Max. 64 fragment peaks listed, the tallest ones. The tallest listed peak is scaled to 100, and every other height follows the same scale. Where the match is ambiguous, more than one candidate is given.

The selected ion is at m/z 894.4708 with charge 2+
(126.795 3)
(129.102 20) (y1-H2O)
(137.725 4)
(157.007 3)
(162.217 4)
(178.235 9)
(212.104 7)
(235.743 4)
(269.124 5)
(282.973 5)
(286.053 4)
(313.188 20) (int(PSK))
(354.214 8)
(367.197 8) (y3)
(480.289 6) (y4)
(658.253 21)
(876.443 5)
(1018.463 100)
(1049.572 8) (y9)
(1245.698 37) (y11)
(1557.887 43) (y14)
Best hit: DDPSKPVHLTAFIGYK - 0.90
Theoretical neutral mass: 1786.9254 Da; Intensity explained: 44%; Protein: 60S ribosomal protein L3 (LOC113506956, A0A7E5WYP5); Position in protein: 35-50; Protein's organism: Trichoplusia ni; Precursor neutral mass: 1786.927 Da; Residues the ladder does not order: P3-K5, P6-V7, H8-F12, G14-K16

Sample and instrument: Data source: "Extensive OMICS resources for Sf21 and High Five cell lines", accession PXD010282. Species in the dataset: Spodoptera frugiperda and Trichoplusia ni. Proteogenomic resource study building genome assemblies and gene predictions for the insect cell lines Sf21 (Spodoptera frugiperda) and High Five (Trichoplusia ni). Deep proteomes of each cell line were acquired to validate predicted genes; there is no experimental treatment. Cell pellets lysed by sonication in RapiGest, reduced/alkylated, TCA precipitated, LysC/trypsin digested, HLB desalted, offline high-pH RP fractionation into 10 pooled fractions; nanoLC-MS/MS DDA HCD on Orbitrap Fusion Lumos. Recorded for this sample: strain: High Five; material: cells; extract: tryptic peptides, high pH reversed-phase prefractionated; method: MaxQuant Andromeda peak list, HCD FTMS. Proteins were cut into peptides with trypsin. Multiply charged fragments may be listed at their singly charged m/z, since the data were charge-deconvoluted.